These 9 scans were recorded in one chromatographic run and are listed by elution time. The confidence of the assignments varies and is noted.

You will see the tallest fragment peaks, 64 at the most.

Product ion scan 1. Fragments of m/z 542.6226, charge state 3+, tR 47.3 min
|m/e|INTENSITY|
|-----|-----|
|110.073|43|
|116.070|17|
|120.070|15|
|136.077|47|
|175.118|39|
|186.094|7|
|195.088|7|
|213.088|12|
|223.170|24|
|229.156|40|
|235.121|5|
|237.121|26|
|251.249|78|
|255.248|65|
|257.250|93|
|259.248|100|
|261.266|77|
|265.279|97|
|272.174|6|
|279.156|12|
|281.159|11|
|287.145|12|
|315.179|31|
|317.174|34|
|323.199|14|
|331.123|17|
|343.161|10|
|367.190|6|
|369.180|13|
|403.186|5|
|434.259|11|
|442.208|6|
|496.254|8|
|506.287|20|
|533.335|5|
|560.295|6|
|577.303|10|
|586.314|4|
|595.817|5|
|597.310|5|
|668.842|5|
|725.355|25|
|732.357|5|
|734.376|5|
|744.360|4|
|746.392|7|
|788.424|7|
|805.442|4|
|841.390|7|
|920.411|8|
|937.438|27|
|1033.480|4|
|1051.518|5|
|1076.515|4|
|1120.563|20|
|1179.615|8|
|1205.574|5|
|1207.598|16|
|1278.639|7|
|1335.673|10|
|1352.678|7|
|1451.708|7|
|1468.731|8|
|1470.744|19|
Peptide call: (+304.21)-EVRPDTQYTGR, 0.70 / something unlisted, 0.30
Marked peaks: 175.12 y1; 496.25 y4; 725.36 y6; 937.44 y8; 434.26 b1; 533.34 b2; 315.18 y3-H2O; 920.41 y8-NH3; 1076.52 y9-NH3; 136.08 immonium Y
Apparently also in the isolation window: (+304.21)-SRQEWESAGQQAPHPR (4+, m/z 542.78): 272.17 y2; 506.29 y4; 1207.60 b7; 1278.64 b8; 1335.67 b9

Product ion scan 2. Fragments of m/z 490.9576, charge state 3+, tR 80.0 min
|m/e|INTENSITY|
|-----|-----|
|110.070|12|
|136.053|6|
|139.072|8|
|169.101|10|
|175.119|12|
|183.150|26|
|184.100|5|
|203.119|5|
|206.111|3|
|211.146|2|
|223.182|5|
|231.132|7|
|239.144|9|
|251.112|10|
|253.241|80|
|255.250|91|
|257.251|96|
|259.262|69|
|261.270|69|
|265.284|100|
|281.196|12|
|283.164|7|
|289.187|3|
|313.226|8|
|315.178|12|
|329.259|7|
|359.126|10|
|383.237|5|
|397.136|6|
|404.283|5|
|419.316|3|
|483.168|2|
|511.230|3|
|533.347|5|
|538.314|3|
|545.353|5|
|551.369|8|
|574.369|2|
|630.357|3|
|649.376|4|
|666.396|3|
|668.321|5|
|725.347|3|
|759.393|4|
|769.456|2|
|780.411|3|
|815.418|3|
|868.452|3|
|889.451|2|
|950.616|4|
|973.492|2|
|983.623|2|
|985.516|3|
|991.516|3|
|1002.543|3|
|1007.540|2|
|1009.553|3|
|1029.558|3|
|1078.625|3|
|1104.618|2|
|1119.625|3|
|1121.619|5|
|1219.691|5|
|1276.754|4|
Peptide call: unknown

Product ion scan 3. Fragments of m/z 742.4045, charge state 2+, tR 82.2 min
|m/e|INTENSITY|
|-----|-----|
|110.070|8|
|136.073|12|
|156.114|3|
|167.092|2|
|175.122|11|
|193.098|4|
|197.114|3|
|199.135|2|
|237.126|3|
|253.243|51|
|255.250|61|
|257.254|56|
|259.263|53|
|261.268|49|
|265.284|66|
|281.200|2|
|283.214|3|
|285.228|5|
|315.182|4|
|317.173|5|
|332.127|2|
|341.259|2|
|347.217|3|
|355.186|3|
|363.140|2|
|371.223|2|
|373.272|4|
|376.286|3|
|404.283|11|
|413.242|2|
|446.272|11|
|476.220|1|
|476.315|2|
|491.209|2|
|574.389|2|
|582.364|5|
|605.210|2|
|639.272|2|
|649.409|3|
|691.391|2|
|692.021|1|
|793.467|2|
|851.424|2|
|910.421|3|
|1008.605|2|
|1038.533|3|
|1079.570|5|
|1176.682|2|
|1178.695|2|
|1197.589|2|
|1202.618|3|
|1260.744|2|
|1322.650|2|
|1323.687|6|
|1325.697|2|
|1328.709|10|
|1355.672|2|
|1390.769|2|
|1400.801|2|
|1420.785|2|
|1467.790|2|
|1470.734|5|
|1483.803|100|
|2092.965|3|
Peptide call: no confident match

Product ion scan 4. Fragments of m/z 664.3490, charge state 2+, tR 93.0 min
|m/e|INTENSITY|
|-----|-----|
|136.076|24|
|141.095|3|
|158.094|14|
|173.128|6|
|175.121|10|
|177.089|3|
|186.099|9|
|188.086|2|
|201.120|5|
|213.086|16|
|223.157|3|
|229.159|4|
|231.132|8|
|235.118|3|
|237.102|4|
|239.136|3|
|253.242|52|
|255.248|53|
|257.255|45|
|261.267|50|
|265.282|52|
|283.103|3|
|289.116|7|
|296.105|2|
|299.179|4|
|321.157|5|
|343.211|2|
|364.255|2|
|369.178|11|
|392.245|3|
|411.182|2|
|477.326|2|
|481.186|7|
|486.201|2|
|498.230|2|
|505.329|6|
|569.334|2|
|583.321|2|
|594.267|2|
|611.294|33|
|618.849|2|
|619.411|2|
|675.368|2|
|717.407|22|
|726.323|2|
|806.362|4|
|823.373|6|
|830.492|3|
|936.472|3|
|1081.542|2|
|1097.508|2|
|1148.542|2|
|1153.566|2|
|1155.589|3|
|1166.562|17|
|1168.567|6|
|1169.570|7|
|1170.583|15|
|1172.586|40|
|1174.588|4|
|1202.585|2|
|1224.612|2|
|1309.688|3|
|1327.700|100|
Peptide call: no reliable match

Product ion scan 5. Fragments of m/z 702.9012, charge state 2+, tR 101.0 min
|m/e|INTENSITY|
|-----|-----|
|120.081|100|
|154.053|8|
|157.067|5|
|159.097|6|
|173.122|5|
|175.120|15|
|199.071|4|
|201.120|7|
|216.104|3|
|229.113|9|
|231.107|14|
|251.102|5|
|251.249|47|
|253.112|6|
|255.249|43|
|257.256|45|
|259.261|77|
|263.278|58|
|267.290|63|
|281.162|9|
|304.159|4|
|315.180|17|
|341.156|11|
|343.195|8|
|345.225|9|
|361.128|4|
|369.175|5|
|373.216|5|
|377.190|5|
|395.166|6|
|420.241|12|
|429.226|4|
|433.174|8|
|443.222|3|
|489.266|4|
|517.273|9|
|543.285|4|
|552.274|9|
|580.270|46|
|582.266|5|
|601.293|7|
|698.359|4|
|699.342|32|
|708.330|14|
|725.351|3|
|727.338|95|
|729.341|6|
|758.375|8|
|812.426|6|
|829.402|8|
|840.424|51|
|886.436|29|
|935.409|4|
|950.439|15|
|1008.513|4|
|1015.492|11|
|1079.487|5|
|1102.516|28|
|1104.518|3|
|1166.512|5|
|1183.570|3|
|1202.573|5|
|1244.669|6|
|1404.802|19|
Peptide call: unknown
A peptide near this m/z would explain some peaks: (+304.21)-DC(+57.02)FIVSEGANTM(+15.99)DIGR (3+, m/z 702.34): 175.12 y1; 345.23 y3; 580.27 b2; 708.33 y6; 727.34 b3; 840.42 b4; 950.44 y9; 1166.51 y11

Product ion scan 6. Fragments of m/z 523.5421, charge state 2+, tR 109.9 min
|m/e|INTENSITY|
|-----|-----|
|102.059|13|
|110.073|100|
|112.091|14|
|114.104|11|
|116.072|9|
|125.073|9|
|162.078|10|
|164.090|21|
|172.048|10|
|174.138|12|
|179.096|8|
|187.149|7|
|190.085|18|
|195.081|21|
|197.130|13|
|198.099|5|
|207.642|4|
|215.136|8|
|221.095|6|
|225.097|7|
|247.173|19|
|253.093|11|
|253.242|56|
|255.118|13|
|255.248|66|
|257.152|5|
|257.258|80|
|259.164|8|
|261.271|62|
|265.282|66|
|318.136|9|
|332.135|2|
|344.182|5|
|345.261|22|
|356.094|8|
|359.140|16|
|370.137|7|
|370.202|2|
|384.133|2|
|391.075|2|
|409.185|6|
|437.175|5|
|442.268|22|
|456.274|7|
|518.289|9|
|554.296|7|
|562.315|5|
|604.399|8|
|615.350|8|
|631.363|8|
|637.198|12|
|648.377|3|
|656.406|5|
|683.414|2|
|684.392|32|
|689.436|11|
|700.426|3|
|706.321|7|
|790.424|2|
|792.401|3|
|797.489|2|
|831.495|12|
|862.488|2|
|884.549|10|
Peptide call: none found

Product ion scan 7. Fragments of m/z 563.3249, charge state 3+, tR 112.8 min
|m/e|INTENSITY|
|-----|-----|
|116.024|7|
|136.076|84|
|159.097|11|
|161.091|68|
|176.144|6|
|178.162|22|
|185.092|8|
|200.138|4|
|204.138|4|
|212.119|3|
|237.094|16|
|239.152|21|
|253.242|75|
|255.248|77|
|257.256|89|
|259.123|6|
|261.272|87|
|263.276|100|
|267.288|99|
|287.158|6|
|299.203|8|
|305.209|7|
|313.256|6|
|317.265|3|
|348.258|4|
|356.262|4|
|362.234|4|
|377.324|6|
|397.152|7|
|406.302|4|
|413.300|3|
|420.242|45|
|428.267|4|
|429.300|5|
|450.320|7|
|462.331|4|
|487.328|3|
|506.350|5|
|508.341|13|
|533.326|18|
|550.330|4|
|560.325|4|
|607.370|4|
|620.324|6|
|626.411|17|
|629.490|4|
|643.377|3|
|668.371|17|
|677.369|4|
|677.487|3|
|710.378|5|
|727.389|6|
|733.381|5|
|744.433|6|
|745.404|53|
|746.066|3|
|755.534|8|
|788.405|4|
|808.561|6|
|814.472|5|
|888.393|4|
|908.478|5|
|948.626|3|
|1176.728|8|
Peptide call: none found

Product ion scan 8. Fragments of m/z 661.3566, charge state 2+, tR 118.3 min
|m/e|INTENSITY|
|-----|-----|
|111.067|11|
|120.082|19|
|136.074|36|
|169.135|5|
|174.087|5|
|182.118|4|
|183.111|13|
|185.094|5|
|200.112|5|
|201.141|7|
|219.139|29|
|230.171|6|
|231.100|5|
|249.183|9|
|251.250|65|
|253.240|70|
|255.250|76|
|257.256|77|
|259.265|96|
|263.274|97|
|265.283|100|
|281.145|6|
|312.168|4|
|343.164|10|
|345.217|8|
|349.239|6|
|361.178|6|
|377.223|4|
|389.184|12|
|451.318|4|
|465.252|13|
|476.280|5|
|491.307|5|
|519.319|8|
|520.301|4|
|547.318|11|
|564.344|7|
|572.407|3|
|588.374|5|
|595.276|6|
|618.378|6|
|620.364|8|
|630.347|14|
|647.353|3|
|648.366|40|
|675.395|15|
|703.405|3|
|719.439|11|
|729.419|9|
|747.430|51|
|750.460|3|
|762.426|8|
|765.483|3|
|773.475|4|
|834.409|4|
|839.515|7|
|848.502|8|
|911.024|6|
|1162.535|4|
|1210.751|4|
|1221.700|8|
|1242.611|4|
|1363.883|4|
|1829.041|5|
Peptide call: none found

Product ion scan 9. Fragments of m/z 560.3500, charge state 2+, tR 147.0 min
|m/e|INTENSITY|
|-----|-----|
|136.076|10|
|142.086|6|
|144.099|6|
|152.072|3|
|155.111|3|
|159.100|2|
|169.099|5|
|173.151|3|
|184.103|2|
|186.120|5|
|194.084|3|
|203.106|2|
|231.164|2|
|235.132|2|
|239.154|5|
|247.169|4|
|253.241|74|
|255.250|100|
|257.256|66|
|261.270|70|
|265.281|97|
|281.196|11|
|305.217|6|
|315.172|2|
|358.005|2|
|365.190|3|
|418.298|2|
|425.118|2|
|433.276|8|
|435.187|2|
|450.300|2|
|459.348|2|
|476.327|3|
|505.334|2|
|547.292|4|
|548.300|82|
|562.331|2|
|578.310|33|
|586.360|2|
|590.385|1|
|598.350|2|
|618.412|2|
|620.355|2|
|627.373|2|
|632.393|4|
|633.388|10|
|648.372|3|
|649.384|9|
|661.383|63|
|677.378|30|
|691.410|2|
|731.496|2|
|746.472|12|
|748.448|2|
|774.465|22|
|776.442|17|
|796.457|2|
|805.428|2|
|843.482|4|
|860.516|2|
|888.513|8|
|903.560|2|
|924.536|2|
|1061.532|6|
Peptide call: unknown

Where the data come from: Sample species: Cricetulus griseus. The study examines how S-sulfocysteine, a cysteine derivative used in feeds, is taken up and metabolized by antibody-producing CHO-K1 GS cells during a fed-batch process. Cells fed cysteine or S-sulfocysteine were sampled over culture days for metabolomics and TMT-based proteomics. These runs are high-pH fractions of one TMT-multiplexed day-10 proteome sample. The sample: run type: fraction series; strain: CHO-K1 GS; material: cells; extract: tryptic peptides, high pH reversed-phase fraction; fraction: fraction 2. Digest: trypsin. Which instrument? timsTOF Pro.